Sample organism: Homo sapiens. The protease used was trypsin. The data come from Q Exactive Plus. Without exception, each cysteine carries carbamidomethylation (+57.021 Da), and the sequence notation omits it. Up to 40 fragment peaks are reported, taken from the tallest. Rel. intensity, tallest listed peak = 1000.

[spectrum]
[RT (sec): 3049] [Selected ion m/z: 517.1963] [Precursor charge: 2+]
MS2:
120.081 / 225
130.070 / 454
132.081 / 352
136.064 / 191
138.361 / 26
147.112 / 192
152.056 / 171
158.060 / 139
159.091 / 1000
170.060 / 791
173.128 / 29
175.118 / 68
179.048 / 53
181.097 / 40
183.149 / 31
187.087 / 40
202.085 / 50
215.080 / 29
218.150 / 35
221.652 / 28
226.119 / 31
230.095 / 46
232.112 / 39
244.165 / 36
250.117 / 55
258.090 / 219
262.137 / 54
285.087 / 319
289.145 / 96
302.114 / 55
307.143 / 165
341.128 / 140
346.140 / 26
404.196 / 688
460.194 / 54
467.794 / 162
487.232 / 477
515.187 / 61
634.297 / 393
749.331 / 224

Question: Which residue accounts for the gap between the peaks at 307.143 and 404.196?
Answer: Subtraction gives 97.053, which matches the residue mass of proline (P) (97.053).

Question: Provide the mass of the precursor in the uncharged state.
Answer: 1032.378 Da, i.e. (m/z − 1.00728) × 2.

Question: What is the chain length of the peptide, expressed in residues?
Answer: It has 7 residues.

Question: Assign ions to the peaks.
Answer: 147.112 (y1 +K), 307.143 (y2 +C), 404.196 (y3 +P), 302.114 (b2 +WD), 487.232 (y4-H3PO4), 634.297 (y5-H3PO4), 749.331 (y6-H3PO4), 230.095 (int PC-CO), 258.090 (int PC), 120.081 (immonium F), 159.091 (immonium W)

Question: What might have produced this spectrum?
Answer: WDFT(+79.97)PCK
Assignment confidence: 99%
Next best: nothing close

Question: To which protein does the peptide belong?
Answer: V-type proton ATPase catalytic subunit A (ATP6V1A, P38606), residues 133 to 139.

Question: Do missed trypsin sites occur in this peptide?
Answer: No missed cleavages.

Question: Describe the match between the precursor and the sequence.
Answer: The error is +0.4 ppm, given a calculated m/z of 517.1961.